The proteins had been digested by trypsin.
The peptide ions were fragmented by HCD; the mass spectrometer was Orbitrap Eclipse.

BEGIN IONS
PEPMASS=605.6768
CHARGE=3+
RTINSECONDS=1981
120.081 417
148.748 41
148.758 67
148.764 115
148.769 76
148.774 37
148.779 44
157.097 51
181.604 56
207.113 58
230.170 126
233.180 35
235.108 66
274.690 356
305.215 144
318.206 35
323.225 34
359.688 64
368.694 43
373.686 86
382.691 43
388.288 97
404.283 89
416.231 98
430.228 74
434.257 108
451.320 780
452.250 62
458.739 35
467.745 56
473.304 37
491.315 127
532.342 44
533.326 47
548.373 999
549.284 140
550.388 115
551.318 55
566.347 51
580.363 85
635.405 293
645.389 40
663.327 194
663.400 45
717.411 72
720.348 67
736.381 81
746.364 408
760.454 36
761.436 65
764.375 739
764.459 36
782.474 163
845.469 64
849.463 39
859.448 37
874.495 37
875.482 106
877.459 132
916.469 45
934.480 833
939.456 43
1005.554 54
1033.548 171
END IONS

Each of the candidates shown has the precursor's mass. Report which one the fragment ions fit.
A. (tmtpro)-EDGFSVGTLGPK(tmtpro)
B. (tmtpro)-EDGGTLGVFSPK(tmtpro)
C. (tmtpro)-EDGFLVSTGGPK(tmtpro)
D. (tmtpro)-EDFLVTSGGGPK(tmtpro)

B, that is, (tmtpro)-EDGGTLGVFSPK(tmtpro).

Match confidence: near certain, 99%
Peak annotations: y2 at 548.373, b7 at 934.480, y1 at 451.320, b5 at 764.375, imm. F at 120.081, b5-H2O at 746.364, y2++ at 274.690, y3 at 635.405, b4 at 663.327, b8 at 1033.548, y4 at 782.474, intact tag at 305.215, b2 at 549.284, b6 at 877.459, b1 at 434.257, a5 at 736.381, FS internal at 235.108, FS-CO internal at 207.113, a8 at 1005.554, GV internal at 157.097, b7-H2O at 916.469, a6 at 849.463, b6-H2O at 859.448, y4-H2O at 764.459, y3++ at 318.206